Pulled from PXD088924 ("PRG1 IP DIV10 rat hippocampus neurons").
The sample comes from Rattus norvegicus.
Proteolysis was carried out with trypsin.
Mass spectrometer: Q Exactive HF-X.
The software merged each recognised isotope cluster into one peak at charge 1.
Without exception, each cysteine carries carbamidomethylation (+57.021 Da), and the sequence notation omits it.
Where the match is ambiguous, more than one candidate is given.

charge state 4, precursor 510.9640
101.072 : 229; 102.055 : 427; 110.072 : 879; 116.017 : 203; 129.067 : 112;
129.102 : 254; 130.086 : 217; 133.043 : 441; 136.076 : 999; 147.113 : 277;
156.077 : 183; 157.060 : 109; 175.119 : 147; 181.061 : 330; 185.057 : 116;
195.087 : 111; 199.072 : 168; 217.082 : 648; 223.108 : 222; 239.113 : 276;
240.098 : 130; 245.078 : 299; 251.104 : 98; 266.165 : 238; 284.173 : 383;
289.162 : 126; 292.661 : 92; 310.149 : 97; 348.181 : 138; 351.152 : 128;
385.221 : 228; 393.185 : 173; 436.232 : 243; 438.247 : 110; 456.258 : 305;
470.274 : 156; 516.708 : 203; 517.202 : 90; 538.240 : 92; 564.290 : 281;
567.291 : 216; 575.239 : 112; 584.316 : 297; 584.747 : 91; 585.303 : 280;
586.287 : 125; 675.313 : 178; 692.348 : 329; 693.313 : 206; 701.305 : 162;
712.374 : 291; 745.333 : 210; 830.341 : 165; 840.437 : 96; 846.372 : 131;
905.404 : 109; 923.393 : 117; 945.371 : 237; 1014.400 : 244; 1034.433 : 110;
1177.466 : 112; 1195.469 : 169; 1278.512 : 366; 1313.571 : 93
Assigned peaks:
147.113: y1 +K
284.173: y2 +H
385.221: y3 +T
456.258: y4 +A
585.303: y5 +E
745.333: y6 +C
846.372: y7 +T
245.078: b2 +DE
830.341: b6
945.371: b7 +N(+0.98)
516.708: b8++ +S
1195.469: b9 +Y
129.102: y1-H2O
130.086: y1-NH3
438.247: y4-H2O
567.291: y5-H2O
1014.400: b8-H2O
1177.466: b9-H2O
1278.512: b10-H2O
217.082: a2
223.108: SY-CO internal
239.113: TH internal
251.104: SY internal
538.240: ERHN(+0.98) internal
102.055: immonium E
110.072: immonium H
133.043: immonium C(cam)
136.076: immonium Y
Proposed peptide: DEYERHN(+0.98)SYTCEATHK (85%)
Chemical formula: C84H121N25O33S
Calculated monoisotopic mass: 2039.8279 Da
Precursor error: -0.5 ppm
Backbone bonds with an ion: 11 of 15
Stretches of unproven order: D1-E2, Y3-H6